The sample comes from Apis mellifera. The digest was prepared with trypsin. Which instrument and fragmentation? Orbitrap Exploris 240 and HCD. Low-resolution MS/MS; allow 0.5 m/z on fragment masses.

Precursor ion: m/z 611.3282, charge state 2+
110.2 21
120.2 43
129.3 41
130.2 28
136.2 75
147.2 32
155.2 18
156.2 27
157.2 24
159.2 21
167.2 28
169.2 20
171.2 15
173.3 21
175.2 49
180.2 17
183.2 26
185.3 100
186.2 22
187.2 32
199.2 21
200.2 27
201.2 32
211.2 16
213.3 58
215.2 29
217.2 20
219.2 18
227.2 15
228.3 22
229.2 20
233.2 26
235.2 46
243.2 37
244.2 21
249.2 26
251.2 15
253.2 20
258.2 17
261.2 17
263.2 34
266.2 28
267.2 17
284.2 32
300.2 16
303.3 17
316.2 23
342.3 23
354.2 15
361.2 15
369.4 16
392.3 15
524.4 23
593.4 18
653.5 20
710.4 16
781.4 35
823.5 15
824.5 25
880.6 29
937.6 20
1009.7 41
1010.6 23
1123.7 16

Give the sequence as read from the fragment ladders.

Given a precursor m/z of 611.3282 and a charge of 2+, the neutral mass equals 1220.642 Da.

y-ion ladder, read starting at the C-terminus, from H2O plus a proton (19.018):
y1 175.2: +156.2 = R
y ion 361.2: +186.0 = a gap consistent with W, or A + D, or E + G, or S + V
y ion 524.4: +163.2 = Y
y ion 653.5: +129.1 = E
y ion 781.4: +127.9 = K/Q
y ion 880.6: +99.2 = V
y ion 1009.7: +129.1 = E
MH+ minus the last y ion: 211.9 = a gap consistent with D + P, or L/I + V

b-ion series, N-terminus onward, starting at 1.007 (a proton):
b2 213.3: +212.3 = a gap consistent with D + P, or L/I + V
b3 342.3: +129.0 = E

Partial sequence: (212.3 Da)EV(K/Q)EY(186.0 Da)R.

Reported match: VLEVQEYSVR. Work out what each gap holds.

The gap of 212.3 is VL, calculated 212.152.
The gap of 186.0 is SV, calculated 186.100.
Calculated mass 1220.640 Da; observed 1220.642 Da.

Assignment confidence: almost certain, 99%
Peaks accounted for: 185.3 a2; 136.2 imm. Y; 213.3 b2; 175.2 y1; 1009.7 y8; 781.4 y6; 880.6 y7; 342.3 b3; 1010.6 y8 13C; 524.4 y4; 653.5 y5; 361.2 y3